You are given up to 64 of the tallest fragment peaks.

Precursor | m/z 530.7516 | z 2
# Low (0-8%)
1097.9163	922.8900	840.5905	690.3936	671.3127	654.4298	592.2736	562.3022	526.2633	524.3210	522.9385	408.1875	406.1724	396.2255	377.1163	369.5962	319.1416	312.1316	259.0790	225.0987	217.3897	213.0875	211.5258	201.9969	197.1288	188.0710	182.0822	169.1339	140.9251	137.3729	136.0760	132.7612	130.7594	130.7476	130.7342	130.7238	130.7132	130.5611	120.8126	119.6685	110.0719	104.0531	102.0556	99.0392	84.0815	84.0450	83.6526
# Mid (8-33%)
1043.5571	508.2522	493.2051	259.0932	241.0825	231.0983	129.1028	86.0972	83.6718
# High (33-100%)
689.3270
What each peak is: 182.0822 [y1] | 319.1416 [y2] | 406.1724 [y3] | 493.2051 [y4] | 592.2736 [y5] | 689.3270 [y6] | 259.0932 [b2] | 671.3127 [y6-H2O] | 241.0825 [b2-H2O] | 102.0556 [a1] | 231.0983 [a2] | 169.1339 [internal PV-CO] | 197.1288 [internal PV] | 225.0987 [internal SH] | 312.1316 [internal SSH] | 508.2522 [internal PVSSH] | 84.0450 [immonium E-H2O] | 86.0972 [immonium L/I] | 110.0719 [immonium H] | 136.0760 [immonium Y]
Sequences that fit:
  EEIPVSSHY, firm, 99%
PTMs: none
Precursor mass error: +1.3 ppm
Share of listed intensity explained: 69%
Cleavages seen: 7 of 8
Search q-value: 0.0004
Taxon: Homo sapiens
Residues the ladder does not order: none

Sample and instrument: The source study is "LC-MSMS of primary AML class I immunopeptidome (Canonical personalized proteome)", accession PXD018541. Origin (species): Homo sapiens. Sample details: material: xenograft tumor from NSG mouse; clinical group: acute myeloid leukemia; extract: MHC class I peptides. Protease treatment was omitted before the peptides were measured. Mass spectrometer used: Q Exactive HF.